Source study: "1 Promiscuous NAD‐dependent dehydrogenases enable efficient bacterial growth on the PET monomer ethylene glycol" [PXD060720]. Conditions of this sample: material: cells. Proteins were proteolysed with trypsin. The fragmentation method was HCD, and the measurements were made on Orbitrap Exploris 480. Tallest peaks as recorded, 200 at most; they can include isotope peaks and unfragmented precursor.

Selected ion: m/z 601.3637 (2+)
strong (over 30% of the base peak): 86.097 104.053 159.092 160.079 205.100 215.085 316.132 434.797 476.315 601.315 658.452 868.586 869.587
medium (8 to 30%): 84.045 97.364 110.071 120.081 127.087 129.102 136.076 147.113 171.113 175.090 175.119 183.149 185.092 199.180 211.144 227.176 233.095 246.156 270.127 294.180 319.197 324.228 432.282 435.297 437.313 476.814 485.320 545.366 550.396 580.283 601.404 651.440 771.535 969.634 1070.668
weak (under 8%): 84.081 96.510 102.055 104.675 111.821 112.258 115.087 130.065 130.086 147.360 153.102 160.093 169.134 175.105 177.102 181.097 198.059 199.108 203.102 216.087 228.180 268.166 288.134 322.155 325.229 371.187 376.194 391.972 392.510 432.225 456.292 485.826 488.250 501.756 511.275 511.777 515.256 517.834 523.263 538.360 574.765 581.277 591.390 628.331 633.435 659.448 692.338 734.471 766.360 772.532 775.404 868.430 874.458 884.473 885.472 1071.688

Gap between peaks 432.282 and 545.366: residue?
The residue matching the gap of 113.084 is leucine or isoleucine (L/I), residue mass 113.084.

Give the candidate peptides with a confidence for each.
MTTPILLLTAK - 0.99

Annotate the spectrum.
84.081 [immonium K-NH3]; 86.097 [immonium L/I]; 104.053 [immonium M]; 129.102 [y1-H2O+]; 130.086 [y1-NH3+]; 147.113 [y1+]; 171.113 [int. TP-CO]; 181.097 [int. TP-H2O]; 183.149 [int. PI-CO]; 185.092 [int. TT-H2O]; 199.108 [int. TP]; 199.180 [int. IL-CO]; 203.102 [int. TT]; 205.100 [a2+]; 211.144 [int. PI]; 215.085 [b2-H2O+]; 216.087 [b2-H2O+ M+1]; 227.176 [int. IL]; 228.180 [int. IL M+1]; 233.095 [b2+]; 316.132 [b3-H2O+]; 319.197 [y3+]; 324.228 [int. PIL]; 325.229 [int. PIL M+1]; 432.282 [y4+]; 434.797 [y8++]; 435.297 [y8++ M+1]; 437.313 [int. PILL]; 476.315 [y9-H2O++]; 476.814 [y9-H2O++ M+1]; 485.320 [y9++]; 485.826 [y9++ M+1]; 545.366 [y5+]; 550.396 [int. PILLL]; 651.440 [int. PILLLT]; 658.452 [y6+]; 771.535 [y7+]; 772.532 [y7+ M+1]; 868.586 [y8+]; 869.587 [y8+ M+1]; 969.634 [y9+]

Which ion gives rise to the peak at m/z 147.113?
Ion y1+ is the peak at m/z 147.113: the last residue (K), charge 1+.

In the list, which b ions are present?
b2.

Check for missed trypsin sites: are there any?
Count: 0.

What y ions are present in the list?
y1, y3, y4, y5, y6, y7, y8 and y9.